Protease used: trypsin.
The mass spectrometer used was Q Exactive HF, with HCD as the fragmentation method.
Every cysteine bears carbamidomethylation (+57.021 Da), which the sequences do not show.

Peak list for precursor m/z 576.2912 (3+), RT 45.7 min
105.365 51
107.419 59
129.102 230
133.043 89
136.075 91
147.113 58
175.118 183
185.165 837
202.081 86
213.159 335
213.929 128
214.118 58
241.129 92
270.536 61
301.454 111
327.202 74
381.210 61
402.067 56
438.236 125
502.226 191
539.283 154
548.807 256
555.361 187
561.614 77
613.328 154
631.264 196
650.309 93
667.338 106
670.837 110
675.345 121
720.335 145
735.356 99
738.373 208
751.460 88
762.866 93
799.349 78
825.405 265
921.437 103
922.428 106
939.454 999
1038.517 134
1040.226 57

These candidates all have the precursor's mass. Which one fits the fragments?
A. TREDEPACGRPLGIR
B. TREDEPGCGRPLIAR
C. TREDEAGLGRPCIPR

It's A: TREDEPACGRPLGIR.

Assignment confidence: very high, 99%
Ions assigned: {"548.807": "y10^2", "631.264": "b5", "502.226": "b4", "555.361": "y5", "175.118": "y1", "613.328": "y11^2", "720.335": "b13^2", "670.837": "y12^2", "735.356": "y13^2", "241.129": "b2-NH3", "133.043": "immonium C(cam)", "751.460": "y7-NH3", "799.349": "b7"}